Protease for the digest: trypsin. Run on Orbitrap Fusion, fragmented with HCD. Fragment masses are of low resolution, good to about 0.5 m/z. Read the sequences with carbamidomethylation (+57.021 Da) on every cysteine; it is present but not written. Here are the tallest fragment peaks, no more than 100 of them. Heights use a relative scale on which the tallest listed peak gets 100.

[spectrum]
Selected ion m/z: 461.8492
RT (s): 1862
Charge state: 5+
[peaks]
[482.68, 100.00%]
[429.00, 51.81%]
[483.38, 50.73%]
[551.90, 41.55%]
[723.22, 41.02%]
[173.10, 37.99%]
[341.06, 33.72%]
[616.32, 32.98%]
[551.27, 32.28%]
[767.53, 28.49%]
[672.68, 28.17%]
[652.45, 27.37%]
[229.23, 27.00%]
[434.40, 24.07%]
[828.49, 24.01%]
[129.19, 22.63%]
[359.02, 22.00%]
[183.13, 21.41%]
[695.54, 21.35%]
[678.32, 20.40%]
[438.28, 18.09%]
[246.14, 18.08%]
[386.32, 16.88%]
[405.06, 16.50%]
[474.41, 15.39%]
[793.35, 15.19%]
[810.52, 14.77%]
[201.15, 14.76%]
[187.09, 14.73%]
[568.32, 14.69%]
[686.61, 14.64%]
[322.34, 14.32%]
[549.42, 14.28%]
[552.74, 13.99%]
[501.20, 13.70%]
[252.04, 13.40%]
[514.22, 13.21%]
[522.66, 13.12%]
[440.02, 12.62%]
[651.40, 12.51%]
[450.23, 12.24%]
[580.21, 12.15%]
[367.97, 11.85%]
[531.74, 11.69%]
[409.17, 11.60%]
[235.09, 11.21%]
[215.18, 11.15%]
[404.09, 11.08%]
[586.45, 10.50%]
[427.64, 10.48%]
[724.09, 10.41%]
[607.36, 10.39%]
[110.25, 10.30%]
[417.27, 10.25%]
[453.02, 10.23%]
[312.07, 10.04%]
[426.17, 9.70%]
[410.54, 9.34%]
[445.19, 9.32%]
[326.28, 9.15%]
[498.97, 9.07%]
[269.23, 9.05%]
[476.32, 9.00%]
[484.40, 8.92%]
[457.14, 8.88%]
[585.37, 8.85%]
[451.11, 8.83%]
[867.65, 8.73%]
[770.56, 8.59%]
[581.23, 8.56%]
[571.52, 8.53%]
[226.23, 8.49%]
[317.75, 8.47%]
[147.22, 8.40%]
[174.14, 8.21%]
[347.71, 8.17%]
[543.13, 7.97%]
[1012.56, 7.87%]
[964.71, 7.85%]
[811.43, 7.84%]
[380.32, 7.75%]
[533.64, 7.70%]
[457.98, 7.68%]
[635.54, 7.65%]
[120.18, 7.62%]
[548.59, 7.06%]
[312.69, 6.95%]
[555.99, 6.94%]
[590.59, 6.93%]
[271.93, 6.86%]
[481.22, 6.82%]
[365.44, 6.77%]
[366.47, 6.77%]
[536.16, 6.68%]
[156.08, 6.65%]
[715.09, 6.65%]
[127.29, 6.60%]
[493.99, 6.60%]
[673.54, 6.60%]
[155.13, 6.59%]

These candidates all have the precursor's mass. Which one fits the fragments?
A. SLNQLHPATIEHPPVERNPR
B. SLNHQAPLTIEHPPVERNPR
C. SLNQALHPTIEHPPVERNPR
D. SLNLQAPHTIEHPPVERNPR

B fits best. b and y ion matches: 17 for A, 21 for B, 17 for C and 18 for D.

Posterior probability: 0.99
Ions assigned:
m/z 110.25: immonium H
m/z 173.10: a2
m/z 183.13: b2-H2O
m/z 201.15: b2
m/z 326.28: b6++
m/z 386.32: y3
m/z 482.68: y12+++ or y8++
m/z 551.27: y9++
m/z 580.21: b5
m/z 616.32: y10++
m/z 651.40: b6
m/z 672.68: y11++
m/z 723.22: y12++
m/z 770.56: y6 or y13-H2O++
m/z 867.65: y7
m/z 964.71: y8